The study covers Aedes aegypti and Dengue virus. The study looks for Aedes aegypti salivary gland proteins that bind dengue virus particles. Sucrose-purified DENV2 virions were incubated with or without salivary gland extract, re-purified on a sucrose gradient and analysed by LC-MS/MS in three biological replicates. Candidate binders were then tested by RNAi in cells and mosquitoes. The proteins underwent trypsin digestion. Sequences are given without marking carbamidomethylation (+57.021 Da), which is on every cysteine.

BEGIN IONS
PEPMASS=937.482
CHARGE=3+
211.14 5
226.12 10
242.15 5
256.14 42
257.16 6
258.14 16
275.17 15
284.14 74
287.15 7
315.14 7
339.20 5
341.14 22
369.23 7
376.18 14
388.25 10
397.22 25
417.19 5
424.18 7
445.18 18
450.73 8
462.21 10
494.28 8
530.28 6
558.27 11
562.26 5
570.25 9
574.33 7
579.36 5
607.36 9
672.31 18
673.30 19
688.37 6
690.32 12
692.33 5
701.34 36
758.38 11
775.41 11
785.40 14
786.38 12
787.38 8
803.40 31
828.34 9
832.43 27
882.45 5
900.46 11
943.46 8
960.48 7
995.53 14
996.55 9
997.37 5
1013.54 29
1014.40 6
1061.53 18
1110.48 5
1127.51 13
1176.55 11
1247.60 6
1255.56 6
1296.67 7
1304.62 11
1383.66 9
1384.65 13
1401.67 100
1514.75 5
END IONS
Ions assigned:
ion	m/z
y2+ +QK	275.17
y3+ +I	388.25
y4+ +W	574.33
y5+ +N	688.37
y6+ +S	775.41
y7+ +G	832.43
y8+ +Q	960.48
y9+ +T	1061.53
y10+ +D	1176.55
y11+ +A	1247.60
y12+ +G	1304.62
y13+ +P	1401.67
y13++	701.34
y14+ +L	1514.75
b2+ +QW	315.14
b3+ +F	462.21
b5+ +LD	690.32
b6+ +L	803.40
b7+ +P	900.46
b8+ +L	1013.54
b10+ +PW	1296.67
y2-H2O+	257.16
y2-NH3+	258.14
y6-NH3+	758.38
y8-NH3+	943.46
y13-H2O+	1383.66
y13-NH3+	1384.65
y13-H2O++	692.33
b3-NH3+	445.18
b4-NH3+	558.27
b5-H2O+	672.31
b5-NH3+	673.30
b6-H2O+	785.40
b6-NH3+	786.38
b7-H2O+	882.45
b8-H2O+	995.53
a2+	287.15
LP internal	211.14
PGA internal	226.12
IQ internal	242.15
PW-CO internal	256.14
PW internal	284.14
LPGA internal	339.20
PGAD internal	341.14
FLD internal	376.18
LPW internal	397.22
PLPW internal	494.28
WFLD internal	562.26
PGADTQ internal	570.25
PLPWL internal	607.36
Top candidate: QWFLDLPLPWLPGADTQGSNWIQK (very high)
Formula: C134H192N32O35; Stretches of unproven order: Q1-W2, L4-D5, P9-W10, Q23-K24